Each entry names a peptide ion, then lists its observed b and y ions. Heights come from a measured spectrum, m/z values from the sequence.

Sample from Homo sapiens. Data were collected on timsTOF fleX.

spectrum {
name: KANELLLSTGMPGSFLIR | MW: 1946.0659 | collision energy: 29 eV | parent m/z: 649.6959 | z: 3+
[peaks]
395.235 (999) y7++
401.287 (621) y3
669.393 (655) b6
692.409 (477) y6
782.477 (344) b7
789.462 (988) y7
920.502 (255) y8
1027.578 (555) b10
1158.619 (910) b11
}

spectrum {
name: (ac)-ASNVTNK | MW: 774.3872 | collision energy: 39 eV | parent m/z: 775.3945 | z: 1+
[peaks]
315.130 (507) b3
362.203 (522) y3
414.198 (999) b4
461.272 (423) y4
515.246 (899) b5
575.315 (615) y5
662.347 (223) y6
}

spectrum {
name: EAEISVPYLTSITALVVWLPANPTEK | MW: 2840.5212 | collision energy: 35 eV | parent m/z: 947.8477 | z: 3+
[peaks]
330.130 (94) b3
443.214 (104) b4
474.256 (614) y4
530.246 (687) b5
588.299 (677) y5
629.314 (999) b6
756.389 (791) y7
869.473 (510) y8
1055.552 (645) y9
1103.562 (468) b10
1107.115 (645) y20++
1154.620 (520) y10
1253.689 (364) y11
}